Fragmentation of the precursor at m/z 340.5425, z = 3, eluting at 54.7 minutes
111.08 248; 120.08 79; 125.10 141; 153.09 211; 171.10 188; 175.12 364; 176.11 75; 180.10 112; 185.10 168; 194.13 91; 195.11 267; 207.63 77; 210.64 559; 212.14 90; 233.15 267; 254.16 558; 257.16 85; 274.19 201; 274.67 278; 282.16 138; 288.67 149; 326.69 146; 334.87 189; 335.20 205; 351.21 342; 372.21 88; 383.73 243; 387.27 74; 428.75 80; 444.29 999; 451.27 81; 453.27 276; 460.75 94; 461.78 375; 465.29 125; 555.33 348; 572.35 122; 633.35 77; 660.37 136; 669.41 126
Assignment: PRPPQGLVR [99%]
Modifications: none; Protein's organism: Homo sapiens
Annotation: 444.29 y(4), 254.16 b(2), 461.78 y(8)^2, 175.12 y(1), 555.33 y(5)-17, 351.21 b(3), 453.27 y(8)-17^2, 195.11 int(PP), 383.73 y(7)^2, 335.20 y(6)^2, 274.19 y(2), 334.87 parent-17^3, 288.67 b(5)^2, 326.69 y(6)-17^2, 669.41 y(6), 572.35 y(5), 257.16 y(2)-17, 633.35 b(6), 176.11 b(3)^2, 387.27 y(3)

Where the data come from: Material from Homo sapiens was analysed. The sample: method: Q Exactive, LC-MS/MS. Digestion: trypsin. The method of fragmentation was HCD.